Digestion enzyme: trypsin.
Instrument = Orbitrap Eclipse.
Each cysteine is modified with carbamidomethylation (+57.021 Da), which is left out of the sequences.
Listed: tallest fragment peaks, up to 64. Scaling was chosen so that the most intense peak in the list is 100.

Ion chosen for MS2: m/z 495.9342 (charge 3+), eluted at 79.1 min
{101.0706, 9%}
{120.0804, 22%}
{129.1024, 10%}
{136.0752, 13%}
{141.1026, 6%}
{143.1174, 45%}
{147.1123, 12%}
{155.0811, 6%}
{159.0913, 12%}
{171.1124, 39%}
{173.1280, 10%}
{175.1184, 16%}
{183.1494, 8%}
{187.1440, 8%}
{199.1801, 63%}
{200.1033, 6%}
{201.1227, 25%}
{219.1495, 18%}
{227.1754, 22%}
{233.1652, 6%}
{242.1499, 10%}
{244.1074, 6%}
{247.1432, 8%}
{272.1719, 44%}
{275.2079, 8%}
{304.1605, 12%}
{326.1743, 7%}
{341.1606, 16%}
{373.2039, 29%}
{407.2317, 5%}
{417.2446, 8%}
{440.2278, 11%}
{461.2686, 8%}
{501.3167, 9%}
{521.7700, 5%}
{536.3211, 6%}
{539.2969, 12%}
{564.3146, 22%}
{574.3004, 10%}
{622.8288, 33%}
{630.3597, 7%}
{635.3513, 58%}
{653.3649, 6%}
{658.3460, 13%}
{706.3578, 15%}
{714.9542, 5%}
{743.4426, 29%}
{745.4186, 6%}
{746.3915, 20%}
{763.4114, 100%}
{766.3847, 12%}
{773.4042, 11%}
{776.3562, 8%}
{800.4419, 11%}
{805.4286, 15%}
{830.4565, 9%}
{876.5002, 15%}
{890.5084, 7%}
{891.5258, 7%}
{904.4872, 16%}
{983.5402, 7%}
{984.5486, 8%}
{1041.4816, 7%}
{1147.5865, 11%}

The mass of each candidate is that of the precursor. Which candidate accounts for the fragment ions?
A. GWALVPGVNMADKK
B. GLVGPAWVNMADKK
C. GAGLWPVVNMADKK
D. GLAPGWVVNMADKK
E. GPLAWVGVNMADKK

D, that is, GLAPGWVVNMADKK. Matched b and y ions per candidate: 6 for A, 7 for B, 6 for C, 12 for D and 8 for E.

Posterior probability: 0.99
Matched peaks: y1-18 (129.1024) | a2 (143.1174) | y1 (147.1123) | W immonium (159.0913) | b2 (171.1124) | b3 (242.1499) | y2 (275.2079) | int PGW (341.1606) | y3-17 (373.2039) | int PGWV (440.2278) | y4 (461.2686) | int PGWVV (539.2969) | y10^2+ (574.3004) | y11^2+ (622.8288) | y12^2+ (658.3460) | y6 (706.3578) | y7 (805.4286) | y8 (904.4872) | y10 (1147.5865)